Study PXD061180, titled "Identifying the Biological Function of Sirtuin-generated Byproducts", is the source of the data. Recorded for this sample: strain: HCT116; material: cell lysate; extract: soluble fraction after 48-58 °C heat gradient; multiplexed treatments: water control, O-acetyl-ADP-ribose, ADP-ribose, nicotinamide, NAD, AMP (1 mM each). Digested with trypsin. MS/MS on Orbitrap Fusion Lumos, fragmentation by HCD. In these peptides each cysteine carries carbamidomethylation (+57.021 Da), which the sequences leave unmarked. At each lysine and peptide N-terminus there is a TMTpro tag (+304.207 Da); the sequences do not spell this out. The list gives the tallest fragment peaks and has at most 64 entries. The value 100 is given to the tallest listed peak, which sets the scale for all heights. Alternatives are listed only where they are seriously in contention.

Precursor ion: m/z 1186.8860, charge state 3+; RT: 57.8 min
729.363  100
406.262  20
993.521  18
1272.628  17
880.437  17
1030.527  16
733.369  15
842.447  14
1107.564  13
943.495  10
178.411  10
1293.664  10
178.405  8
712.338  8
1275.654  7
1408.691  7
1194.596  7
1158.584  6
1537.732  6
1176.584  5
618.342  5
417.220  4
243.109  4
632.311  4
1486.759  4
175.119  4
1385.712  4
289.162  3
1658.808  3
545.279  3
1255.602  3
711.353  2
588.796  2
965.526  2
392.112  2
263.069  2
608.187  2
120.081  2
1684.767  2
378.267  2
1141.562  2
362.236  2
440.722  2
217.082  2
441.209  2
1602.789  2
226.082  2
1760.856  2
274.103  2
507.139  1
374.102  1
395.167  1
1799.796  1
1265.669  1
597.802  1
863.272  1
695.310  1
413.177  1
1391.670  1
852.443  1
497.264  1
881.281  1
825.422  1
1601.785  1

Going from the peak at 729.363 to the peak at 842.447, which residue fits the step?
Gap of 113.084 observed, consistent with residue mass 113.084 for leucine or isoleucine (L/I).

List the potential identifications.
TPDDFLNSVDEM(ox)DTGDTINQSTLPSQQNR (firm, 99%)

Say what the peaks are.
{"175.119": "y1", "289.162": "y2", "417.220": "y3", "545.279": "y4", "632.311": "y5", "729.363": "y6", "842.447": "y7", "943.495": "y8", "1030.527": "y9", "1158.584": "y10", "1272.628": "y11", "1385.712": "y12", "1486.759": "y13", "1601.785": "y14", "1658.808": "y15", "406.262": "b1", "618.342": "b3", "733.369": "b4", "880.437": "b5", "993.521": "b6", "1107.564": "b7", "1194.596": "b8", "1293.664": "b9", "1408.691": "b10", "1537.732": "b11", "1684.767": "b12", "1799.796": "b13", "711.353": "y6-H2O", "712.338": "y6-NH3", "825.422": "y7-NH3", "1141.562": "y10-NH3", "1255.602": "y11-NH3", "1176.584": "b8-H2O", "1275.654": "b9-H2O", "1391.670": "b10-NH3", "378.267": "a1", "852.443": "a5", "965.526": "a6", "1265.669": "a9", "217.082": "internal DT", "243.109": "internal NQ", "263.069": "internal M(ox)D", "274.103": "internal DTG", "374.102": "internal DEM(ox)-H2O", "392.112": "internal DEM(ox)", "441.209": "internal PSQQ", "507.139": "internal DEM(ox)D", "120.081": "imm F", "1602.789": "y14 M+1"}

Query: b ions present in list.
b1, b3, b4, b5, b6, b7, b8, b9, b10, b11, b12 and b13.

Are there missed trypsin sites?
No site was missed.

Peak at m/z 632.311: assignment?
m/z 632.311 is identified as y5, representing the last 5 residues (SQQNR), charge 1+.

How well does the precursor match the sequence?
The computed m/z is 1186.8869; the error is therefore -0.8 ppm.